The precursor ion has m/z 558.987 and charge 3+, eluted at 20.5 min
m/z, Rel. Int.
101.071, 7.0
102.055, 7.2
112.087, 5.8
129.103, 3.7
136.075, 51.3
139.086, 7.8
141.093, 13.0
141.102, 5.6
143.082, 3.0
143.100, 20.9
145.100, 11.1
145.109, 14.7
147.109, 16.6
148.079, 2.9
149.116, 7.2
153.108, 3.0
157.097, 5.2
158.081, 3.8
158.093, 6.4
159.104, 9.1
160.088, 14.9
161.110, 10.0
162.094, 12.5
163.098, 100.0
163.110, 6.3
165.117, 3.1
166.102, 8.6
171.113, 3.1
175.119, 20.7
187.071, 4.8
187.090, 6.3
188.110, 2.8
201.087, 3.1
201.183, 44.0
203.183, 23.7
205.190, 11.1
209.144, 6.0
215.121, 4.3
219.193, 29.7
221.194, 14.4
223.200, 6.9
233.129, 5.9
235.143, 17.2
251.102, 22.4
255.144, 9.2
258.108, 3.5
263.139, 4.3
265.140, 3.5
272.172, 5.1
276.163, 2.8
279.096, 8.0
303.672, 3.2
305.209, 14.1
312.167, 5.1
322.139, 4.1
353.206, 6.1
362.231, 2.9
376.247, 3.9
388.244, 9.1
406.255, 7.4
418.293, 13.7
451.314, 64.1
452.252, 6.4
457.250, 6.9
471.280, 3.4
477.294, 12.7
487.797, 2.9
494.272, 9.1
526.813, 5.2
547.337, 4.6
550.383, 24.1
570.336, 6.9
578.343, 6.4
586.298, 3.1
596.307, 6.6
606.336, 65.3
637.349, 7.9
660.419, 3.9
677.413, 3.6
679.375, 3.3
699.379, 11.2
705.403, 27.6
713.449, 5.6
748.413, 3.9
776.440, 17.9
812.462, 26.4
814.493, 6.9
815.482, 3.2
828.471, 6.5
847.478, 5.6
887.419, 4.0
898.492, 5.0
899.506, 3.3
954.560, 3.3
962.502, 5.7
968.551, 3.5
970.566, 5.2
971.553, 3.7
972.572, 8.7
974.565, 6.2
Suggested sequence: (itraq8)-TAEVAAN(deam)YVK(itraq8), 99%
Molecular formula: C61[13C]14H123N17[15N]2O23 | Theoretical neutral mass: 1673.9450 Da | Organism: Microcystis aeruginosa | Order not fixed by the main ion series: none
Fragment annotation:
102.055,imm E
136.075,imm Y
258.108,int. AAN(deam)
305.209,cleaved tag
406.255,b1
451.314,y1
477.294,b2
550.383,y2
578.343,a3
606.336,b3
677.413,a4
705.403,b4
713.449,y3
776.440,b5
828.471,y4
847.478,b6
899.506,y5
962.502,b7

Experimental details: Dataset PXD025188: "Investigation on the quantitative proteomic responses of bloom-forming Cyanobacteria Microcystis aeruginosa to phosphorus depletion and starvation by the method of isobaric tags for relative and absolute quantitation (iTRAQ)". Source species: Microcystis aeruginosa. Sample details: strain: FACHB-905; material: cells; medium: BG-11 with varied phosphorus; time: 7 days; mixed conditions: phosphorus 5.4 mg/L (2 replicates), 0.054 mg/L (3 replicates), 0 mg/L (3 replicates); fraction: SCX fraction 6. Enzymatic digestion was performed using trypsin. Acquisition details: instrument Q Exactive HF, fragmentation HCD.